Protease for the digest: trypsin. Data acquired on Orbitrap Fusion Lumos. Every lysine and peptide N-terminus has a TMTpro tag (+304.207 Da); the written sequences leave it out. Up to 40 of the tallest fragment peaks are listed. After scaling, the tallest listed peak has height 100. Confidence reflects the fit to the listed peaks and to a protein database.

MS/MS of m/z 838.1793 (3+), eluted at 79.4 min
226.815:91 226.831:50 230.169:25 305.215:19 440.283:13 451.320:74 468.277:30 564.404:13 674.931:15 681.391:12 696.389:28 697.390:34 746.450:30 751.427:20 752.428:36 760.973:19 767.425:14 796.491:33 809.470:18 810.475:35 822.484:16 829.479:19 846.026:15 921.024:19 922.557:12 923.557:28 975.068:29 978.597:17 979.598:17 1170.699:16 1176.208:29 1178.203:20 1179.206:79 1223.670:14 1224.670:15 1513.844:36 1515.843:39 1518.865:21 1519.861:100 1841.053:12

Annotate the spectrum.
  451.320 y1
  564.404 y2
  822.484 y4
  746.450 b4
  674.931 b7++
  760.973 b9++
  796.491 b10++
  846.026 b11++
  975.068 b13++
  305.215 intact tag

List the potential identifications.
RGIDKAVTAAVEELK
Conf.: almost certain, 99%
Another precursor seems to contribute: YLDLIANDK [z=2] - b3 696.389, y4 751.427, b4 809.470, b5 922.557